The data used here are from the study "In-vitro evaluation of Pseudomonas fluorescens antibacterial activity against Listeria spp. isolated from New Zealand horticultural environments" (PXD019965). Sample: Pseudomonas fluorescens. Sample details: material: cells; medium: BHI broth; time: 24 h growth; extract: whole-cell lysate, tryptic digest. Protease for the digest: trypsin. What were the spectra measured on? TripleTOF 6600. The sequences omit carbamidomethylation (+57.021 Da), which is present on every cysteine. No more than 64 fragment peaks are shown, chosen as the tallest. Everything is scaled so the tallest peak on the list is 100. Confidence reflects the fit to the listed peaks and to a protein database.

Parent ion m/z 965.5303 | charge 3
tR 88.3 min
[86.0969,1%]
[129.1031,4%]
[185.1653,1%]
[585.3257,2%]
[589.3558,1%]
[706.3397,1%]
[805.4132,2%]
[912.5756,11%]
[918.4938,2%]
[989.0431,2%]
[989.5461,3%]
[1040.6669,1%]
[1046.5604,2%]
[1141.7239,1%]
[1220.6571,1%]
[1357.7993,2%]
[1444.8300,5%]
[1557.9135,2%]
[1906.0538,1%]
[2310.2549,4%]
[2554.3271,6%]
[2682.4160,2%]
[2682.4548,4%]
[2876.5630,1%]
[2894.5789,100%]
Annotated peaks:
589.3558	y5+
912.5756	y8+
1040.6669	y9+
1141.7239	y10+
1357.7993	y12+
1444.8300	y13+
1557.9135	y14+
1906.0538	y17+
989.0431	y18++
2310.2549	y21+
2554.3271	y23+
2682.4160	y24+
585.3257	b5+
805.4132	b7+
918.4938	b8+
989.5461	b9+
1046.5604	b10+
129.1031	y1-H2O+
185.1653	a2+
2894.5789	prec+
86.0969	imm L/I
Top candidate: VLKDEGYIAGYQISSETKPLLSIELK
Reliability: high
Next best: nothing close
Mods: none; Formula: C132H216N30O42; Error: +0.1 ppm; Intensity explained: 95%; Backbone bonds with an ion: 14 of 25; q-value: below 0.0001; Organism: Pseudomonas fluorescens; Precursor neutral mass: 2893.569 Da